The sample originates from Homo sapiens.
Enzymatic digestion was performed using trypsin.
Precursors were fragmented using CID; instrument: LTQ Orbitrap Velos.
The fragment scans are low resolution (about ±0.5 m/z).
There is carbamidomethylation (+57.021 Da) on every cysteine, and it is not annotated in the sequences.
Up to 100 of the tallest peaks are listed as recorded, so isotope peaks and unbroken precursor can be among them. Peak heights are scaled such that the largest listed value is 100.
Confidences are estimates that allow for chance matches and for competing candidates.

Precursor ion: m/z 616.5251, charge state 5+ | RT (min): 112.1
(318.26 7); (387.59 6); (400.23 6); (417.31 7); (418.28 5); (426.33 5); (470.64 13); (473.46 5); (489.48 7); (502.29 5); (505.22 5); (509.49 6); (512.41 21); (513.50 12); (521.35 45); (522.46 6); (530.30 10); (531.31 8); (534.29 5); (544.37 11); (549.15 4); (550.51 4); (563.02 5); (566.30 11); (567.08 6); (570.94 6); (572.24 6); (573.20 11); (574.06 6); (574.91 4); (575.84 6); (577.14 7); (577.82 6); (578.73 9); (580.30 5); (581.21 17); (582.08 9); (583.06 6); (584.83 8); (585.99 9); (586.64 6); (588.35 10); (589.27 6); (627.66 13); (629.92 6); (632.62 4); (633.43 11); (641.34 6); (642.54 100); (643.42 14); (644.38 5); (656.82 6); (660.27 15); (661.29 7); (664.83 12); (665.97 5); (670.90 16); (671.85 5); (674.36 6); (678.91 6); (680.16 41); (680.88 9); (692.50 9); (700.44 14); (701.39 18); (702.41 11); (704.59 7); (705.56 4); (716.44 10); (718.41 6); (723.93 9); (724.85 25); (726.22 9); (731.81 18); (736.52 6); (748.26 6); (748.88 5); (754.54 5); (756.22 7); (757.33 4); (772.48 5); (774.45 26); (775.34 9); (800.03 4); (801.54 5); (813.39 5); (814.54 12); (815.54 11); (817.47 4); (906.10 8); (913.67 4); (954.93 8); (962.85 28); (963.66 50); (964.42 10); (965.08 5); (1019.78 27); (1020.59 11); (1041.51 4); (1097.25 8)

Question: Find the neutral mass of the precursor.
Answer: 3077.589 Da [(m/z − 1.00728) × 5].

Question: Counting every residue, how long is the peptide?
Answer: 27 residues.

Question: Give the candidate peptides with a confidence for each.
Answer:
#1 HLDR[+10.0083]VDSILLTHIGDDNLPGINSM[+15.9949]LQR[+10.0083], near certain, 99%

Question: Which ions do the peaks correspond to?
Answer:
ion	m/z
y3	426.33
y9^2	521.35
b9^2	530.30
y4	573.20
b17^3	642.54
y5	660.27
y5 isotope	661.29
b18^3	680.16
y12^2	692.50
y6	774.45
y6 isotope	775.34
b17^2	962.85
b18^2	1019.78

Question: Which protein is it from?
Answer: Microtubule-associated protein 1B (MAP1B, P46821), residues 300 to 326.